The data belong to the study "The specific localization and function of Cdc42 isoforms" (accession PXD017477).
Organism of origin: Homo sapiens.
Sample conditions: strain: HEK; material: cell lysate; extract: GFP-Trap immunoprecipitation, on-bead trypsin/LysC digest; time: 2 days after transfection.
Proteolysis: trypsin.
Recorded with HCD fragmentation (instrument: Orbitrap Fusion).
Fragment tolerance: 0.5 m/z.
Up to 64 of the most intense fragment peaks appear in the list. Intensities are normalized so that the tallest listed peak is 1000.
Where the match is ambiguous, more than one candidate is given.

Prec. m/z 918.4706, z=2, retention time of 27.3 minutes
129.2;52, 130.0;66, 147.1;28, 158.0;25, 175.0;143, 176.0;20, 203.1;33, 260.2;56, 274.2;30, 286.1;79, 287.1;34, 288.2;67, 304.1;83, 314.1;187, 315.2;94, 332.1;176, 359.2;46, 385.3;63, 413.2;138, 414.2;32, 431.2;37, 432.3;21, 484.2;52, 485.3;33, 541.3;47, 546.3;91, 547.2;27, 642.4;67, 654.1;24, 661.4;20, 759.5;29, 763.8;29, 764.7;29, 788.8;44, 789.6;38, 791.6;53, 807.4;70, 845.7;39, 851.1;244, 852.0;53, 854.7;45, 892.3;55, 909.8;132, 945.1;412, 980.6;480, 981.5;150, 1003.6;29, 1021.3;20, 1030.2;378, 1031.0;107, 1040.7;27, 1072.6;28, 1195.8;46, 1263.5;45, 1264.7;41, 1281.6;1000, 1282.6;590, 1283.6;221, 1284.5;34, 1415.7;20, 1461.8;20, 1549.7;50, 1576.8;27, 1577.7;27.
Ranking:
1. MVQFEENGRKEIDIK [high]
Calculated mass: 1834.9247 Da; Precursor mass error: +1.0 ppm; Intensity explained: 9%; Cleavages seen: 6 of 14; Protein: T-complex protein 1 subunit gamma (CCT3, P49368); Position in protein: 182-196; Stretches of unproven order: M1-Q3, F4-E6, N7-R9, K10-I12
Peak assignments:
129.2,y1-H2O
130.0,y1-NH3
147.1,y1
203.1,a2
260.2,y2
359.2,b3
546.3,b9++
909.8,precursor-H2O++
1072.6,y9
1461.8,b12
1576.8,b13
1577.7,b13 13C